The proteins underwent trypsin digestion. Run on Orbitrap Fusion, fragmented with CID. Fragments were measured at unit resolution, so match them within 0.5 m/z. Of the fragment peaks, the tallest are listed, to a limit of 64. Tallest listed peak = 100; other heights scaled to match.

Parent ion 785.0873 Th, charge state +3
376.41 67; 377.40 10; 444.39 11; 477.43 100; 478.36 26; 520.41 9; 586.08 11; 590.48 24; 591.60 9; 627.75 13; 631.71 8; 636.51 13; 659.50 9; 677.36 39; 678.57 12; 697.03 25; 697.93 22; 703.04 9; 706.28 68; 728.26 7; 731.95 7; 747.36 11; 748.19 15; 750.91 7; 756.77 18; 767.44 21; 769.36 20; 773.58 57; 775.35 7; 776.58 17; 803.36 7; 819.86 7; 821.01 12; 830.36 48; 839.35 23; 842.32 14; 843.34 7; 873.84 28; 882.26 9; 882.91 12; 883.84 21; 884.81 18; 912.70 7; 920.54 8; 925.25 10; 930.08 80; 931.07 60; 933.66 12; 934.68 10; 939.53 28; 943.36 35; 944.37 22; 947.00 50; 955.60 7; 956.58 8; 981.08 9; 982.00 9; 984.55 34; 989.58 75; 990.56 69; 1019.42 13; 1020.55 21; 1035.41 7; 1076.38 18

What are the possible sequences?
EVSQPDWTPPPEVTLSLTK(tmt) (prob. 99%)

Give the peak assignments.
ion	m/z
y1	376.41
y1 13C	377.40
b4	444.39
y2	477.43
y2 13C	478.36
y3	590.48
y3 13C	591.60
y4-H2O	659.50
y4	677.36
y11++	706.28
b13++	731.95
y12++	756.77
b14-H2O++ or y5-NH3	773.58
b7	842.32
b7 13C	843.34
b17-H2O++	930.08
b8	943.36
b8 13C	944.37
y15++	955.60
b18++	989.58
y16++	1019.42

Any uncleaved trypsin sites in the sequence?
None.